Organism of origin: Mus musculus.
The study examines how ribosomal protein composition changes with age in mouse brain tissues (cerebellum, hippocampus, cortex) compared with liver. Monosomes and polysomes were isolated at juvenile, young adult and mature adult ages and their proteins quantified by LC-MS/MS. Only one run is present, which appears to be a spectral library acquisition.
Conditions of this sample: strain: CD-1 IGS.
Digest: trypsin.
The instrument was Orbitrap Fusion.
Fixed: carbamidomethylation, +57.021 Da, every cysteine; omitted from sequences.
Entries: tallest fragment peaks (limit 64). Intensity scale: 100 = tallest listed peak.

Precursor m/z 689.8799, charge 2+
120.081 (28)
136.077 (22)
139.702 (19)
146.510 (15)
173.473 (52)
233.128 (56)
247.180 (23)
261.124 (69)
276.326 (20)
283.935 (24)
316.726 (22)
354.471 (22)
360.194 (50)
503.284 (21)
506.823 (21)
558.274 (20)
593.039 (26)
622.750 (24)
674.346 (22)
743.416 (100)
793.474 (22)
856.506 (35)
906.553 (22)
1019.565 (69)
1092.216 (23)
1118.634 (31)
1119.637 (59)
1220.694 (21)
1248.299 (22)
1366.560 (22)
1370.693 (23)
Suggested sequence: PYVYLPFGIGPR
Match confidence: 90%
PTMs: none; Precursor mass error: +0.5 ppm; Matched intensity: 46%; Backbone bonds with an ion: 4 of 11; Taxon: Mus musculus; Observed mass: 1377.745 Da; Order taken from the database: P1-Y2, P6-R12
Assignments:
120.081 → imm(F)
136.077 → imm(Y)
233.128 → a2
261.124 → b2
360.194 → b3
743.416 → y7
856.506 → y8
1019.565 → y9
1118.634 → y10